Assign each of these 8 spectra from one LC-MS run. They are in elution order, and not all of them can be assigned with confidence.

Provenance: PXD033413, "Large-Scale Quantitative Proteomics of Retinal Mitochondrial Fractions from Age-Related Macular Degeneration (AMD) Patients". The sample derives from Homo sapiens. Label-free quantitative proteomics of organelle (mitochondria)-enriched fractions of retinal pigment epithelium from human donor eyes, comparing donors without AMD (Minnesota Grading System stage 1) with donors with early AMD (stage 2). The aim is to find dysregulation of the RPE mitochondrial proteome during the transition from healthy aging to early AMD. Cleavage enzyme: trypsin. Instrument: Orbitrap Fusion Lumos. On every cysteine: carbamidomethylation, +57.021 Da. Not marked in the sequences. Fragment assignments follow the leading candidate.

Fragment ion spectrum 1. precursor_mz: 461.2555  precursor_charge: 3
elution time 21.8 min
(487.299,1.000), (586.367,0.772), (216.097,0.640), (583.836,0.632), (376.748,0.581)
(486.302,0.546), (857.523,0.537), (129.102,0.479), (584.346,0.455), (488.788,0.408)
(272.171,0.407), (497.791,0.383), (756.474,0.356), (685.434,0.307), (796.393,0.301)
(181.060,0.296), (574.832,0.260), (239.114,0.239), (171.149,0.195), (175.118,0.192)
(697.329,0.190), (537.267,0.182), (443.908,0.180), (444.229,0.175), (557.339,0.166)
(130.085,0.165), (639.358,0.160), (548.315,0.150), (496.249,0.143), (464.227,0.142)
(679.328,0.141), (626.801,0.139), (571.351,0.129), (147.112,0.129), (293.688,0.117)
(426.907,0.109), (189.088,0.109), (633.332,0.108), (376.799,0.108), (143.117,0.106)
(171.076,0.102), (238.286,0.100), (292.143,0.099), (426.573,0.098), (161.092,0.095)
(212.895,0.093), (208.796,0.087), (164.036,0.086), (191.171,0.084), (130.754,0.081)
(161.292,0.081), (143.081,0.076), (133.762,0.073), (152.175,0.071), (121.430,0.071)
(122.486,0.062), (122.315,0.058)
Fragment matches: 175.118 y1 +R, 272.171 y2 +P, 487.299 y4 +SK, 586.367 y5 +V, 293.688 y5²⁺, 685.434 y6 +V, 756.474 y7 +A, 857.523 y8 +T, 497.791 y9²⁺ +H, 548.315 y10²⁺ +T, 583.836 y11²⁺ +A, 216.097 b2 +SQ, 697.329 b7, 796.393 b8 +V, 488.788 y9-H2O²⁺, 574.832 y11-H2O²⁺, 639.358 y12-NH3²⁺, 239.114 TH internal
Putative peptide: SQATHTAVVSKPR 0.99

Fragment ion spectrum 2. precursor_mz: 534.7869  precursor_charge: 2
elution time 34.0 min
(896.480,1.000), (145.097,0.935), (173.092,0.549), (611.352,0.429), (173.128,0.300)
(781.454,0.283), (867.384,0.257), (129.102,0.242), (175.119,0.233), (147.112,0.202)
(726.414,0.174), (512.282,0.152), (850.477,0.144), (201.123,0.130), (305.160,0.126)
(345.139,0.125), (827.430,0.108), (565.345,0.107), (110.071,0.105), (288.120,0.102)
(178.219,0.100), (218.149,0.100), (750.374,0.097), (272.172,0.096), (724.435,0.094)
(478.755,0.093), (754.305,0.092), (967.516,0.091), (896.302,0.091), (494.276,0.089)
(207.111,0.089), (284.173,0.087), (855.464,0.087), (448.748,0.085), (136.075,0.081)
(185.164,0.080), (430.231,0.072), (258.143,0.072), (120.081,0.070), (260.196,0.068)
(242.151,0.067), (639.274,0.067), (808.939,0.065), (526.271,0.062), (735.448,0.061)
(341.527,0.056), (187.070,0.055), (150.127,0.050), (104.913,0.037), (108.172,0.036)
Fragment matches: 147.112 y1 +K, 260.196 y2 +L, 512.282 y4 +S[+27.9949]H, 611.352 y5 +V, 724.435 y6 +I, 781.454 y7 +G, 896.480 y8 +D, 448.748 y8²⁺, 967.516 y9 +A, 173.092 b2 +TA, 288.120 b3 +D, 345.139 b4 +G, 129.102 y1-H2O, 494.276 y4-H2O, 145.097 a2, 526.271 parent-NH3²⁺, 187.070 AD internal, 110.071 imm. H
Putative peptide: TADGIVS[+27.9949]HLK 0.90

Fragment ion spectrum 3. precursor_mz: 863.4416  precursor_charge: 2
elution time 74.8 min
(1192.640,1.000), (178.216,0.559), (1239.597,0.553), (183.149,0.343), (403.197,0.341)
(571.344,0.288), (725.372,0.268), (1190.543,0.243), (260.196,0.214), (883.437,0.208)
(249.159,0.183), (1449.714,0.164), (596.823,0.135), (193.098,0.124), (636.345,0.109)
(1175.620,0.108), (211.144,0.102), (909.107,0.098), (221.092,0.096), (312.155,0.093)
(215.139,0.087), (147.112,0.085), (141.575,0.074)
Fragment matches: 147.112 y1 +K, 260.196 y2 +I, 571.344 y5 +PVD, 883.437 y8 +N[-17.0265]QS, 1239.597 y12, 1449.714 y14 +PI, 725.372 y14²⁺, 249.159 a2, 312.155 PVD internal
Putative peptide: LYPIANGNN[-17.0265]QSPVDIK 0.15; alternatively LYPIANGNNQ[-17.0265]SPVDIK 0.10; alternatively LYPIAN[-17.0265]GNNQSPVDIK 0.05; alternatively LYPIANGN[-17.0265]NQSPVDIK 0.05
Positional isomers that this scan does not fully resolve.

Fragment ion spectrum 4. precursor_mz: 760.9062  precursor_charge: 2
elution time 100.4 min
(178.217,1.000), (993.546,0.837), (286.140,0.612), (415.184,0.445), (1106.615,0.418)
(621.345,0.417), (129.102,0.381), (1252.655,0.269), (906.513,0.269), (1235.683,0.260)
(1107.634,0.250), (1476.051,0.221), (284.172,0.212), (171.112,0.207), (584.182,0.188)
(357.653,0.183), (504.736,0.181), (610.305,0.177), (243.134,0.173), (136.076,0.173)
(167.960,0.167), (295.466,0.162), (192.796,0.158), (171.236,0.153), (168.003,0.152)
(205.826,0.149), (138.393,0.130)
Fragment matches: 284.172 y2 +HK, 621.345 y5 +THV, 906.513 y8 +TAI, 993.546 y9 +S, 1106.615 y10 +L, 1235.683 y11 +E, 286.140 b3 +DGL, 415.184 b4 +E, 129.102 y1-H2O, 171.112 GL internal, 243.134 LE internal
Putative peptide: DGLELSTAITHVHK 0.90

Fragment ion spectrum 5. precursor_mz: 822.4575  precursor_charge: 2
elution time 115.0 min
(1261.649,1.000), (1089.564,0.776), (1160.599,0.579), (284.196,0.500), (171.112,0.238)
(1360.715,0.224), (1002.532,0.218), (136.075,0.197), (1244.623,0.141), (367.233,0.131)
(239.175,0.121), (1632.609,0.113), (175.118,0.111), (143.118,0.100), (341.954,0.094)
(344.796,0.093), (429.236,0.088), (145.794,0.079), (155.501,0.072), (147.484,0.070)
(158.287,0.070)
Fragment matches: 175.118 y1 +R, 1002.532 y10, 1089.564 y11 +S, 1160.599 y12 +A, 1261.649 y13 +T, 1360.715 y14 +V, 171.112 b2 +VA, 284.196 b3 +L, 1244.623 y13-NH3, 143.118 a2
Putative peptide: VALVTASTD[-18.0106]GIGFAIAR 0.25; alternatively VALVTAST[-18.0106]DGIGFAIAR 0.10
Positional isomers that this scan does not fully resolve.

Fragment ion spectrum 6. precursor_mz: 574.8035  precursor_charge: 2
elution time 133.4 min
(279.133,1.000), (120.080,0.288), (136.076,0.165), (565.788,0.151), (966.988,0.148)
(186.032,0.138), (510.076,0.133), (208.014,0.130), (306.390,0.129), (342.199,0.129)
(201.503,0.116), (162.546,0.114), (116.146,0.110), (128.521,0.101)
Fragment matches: 279.133 y2 +PY, 342.199 b3 +IEV, 136.076 imm. Y
Putative peptide: IEVVNMLAPY 0.60

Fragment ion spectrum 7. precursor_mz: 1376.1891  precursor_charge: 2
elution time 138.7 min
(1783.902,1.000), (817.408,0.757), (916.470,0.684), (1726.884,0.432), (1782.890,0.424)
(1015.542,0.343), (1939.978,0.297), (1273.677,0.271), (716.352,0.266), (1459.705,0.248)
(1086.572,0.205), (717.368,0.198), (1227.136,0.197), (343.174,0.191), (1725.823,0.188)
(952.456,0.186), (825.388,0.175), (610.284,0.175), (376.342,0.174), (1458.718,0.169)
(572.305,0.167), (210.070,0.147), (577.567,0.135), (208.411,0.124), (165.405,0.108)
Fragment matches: 572.305 y6, 716.352 y8 +GS, 817.408 y9 +T, 916.470 y10 +V, 1015.542 y11 +V, 1086.572 y12 +A, 1458.718 y15 +GEW, 1782.890 y19, 343.174 b3 +VWG, 952.456 b10-NH3
Putative peptide: VWGVGNEAGVGPGLGEWAVVTGSTD[-18.0106]GIGK 0.25; alternatively VWGVGNEAGVGPGLGEWAVVTGST[-18.0106]DGIGK 0.10
Positional isomers that this scan does not fully resolve.

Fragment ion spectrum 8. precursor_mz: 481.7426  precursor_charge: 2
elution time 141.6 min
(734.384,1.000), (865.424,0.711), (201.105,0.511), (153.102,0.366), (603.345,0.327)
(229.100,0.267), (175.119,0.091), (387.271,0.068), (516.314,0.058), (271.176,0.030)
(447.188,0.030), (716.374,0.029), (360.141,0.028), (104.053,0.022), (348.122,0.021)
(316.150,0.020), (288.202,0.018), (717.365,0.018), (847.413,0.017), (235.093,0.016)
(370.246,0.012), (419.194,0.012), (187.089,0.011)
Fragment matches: 175.119 y1 +R, 288.202 y2 +I, 387.271 y3 +V, 516.314 y4 +E, 603.345 y5 +S, 734.384 y6 +M, 865.424 y7 +M, 229.100 b2 +PM, 360.141 b3 +M, 271.176 y2-NH3, 370.246 y3-NH3, 716.374 y6-H2O, 717.365 y6-NH3, 847.413 y7-H2O, 201.105 a2, 316.150 SEV internal, 348.122 MSE internal, 447.188 MSEV internal, 104.053 imm. M
Putative peptide: PMMSEVIR 0.99